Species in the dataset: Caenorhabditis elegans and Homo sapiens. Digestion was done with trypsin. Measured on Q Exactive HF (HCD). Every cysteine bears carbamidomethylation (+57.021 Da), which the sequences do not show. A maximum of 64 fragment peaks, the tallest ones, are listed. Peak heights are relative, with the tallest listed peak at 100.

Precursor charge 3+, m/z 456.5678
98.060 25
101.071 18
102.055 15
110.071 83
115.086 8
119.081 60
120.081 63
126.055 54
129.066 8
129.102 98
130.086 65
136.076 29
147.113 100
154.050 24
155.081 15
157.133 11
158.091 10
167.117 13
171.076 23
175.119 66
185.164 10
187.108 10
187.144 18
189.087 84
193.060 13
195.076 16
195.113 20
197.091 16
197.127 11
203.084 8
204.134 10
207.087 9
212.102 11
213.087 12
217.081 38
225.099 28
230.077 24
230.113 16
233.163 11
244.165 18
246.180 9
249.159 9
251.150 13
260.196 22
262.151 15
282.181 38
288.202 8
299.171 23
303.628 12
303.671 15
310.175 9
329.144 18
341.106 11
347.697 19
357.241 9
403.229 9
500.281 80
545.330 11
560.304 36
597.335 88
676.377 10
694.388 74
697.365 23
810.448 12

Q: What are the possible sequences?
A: TQNDVLHAENVK
Confidence: 99%

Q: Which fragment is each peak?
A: [(147.113, "y1"), (246.180, "y2"), (560.304, "y5"), (697.365, "y6"), (810.448, "y7"), (230.113, "b2"), (129.102, "y1-H2O"), (130.086, "y1-NH3"), (212.102, "b2-H2O"), (213.087, "b2-NH3"), (329.144, "internal-NDV"), (101.071, "imm Q"), (102.055, "imm E"), (110.071, "imm H")]

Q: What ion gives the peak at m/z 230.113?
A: The ion observed at m/z 230.113 is b2. It represents the first 2 residues (TQ), charge 1+.

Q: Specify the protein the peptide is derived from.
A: Radixin (RDX, P35241, Homo sapiens), residues 545 to 556.